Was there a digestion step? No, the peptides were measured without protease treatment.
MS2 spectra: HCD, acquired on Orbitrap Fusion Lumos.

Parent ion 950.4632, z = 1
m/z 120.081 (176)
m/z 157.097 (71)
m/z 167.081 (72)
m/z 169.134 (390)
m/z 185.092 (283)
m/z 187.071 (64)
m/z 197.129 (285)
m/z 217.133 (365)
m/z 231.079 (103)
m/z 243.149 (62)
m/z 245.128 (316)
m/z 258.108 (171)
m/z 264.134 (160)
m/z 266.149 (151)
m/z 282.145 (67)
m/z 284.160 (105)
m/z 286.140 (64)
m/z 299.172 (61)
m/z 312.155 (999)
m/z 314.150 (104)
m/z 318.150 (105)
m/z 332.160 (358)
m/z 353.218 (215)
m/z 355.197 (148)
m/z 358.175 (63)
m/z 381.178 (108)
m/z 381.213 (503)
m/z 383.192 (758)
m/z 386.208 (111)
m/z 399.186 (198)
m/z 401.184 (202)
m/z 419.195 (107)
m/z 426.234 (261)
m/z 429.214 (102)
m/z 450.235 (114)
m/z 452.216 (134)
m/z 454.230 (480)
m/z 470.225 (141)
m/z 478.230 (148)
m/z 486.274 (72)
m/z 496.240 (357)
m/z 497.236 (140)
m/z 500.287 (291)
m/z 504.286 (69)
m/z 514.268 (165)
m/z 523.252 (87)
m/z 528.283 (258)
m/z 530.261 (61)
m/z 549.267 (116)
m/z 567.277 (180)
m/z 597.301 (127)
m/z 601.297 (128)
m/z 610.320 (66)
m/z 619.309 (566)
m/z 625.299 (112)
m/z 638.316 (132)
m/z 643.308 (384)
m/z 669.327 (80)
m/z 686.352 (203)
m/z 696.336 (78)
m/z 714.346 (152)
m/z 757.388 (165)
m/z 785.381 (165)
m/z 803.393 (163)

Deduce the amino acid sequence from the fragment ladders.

In neutral form, the 1+ precursor at m/z 950.4632 has a mass of 949.456 Da.

b series | from N-terminus | start H+ (1.007):
b2 245.128: +244.121 = maybe F + P, or L/I + M; order not shown
b3 332.160: +87.032 = S
b4 429.214: +97.054 = P
b5 528.283: +99.069 = V
b6 643.308: +115.025 = D
b7 714.346: +71.038 = A
b8 785.381: +71.035 = A
Difference between MH+ less water and the last b ion: 147.07 = F

Combined: [244.121 Da]SPVDAAF. These steps give only the mass of each gap.

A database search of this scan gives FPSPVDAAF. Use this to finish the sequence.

FP accounts for the 244.121 gap (calc. 244.121).
Calculated mass 949.455 Da; observed 949.456 Da.

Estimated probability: 99%
Interpreted peaks: 120.081 immonium F, 217.133 a2+, 245.128 b2+, 258.108 internal DAA, 264.134 internal PSP-H2O, 266.149 internal SPV-H2O, 282.145 internal PSP, 284.160 internal SPV, 286.140 internal VDA, 312.155 internal PVD, 332.160 b3+, 381.213 internal PSPV, 383.192 internal PVDA, 399.186 internal SPVD, 429.214 b4+, 454.230 internal PVDAA, 496.240 internal PSPVD, 500.287 a5+, 528.283 b5+, 567.277 internal PSPVDA, 601.297 y6-H2O+, 619.309 y6+, 625.299 b6-H2O+, 643.308 b6+, 686.352 a7+, 696.336 b7-H2O+, 714.346 b7+, 757.388 a8+, 785.381 b8+, 803.393 y8+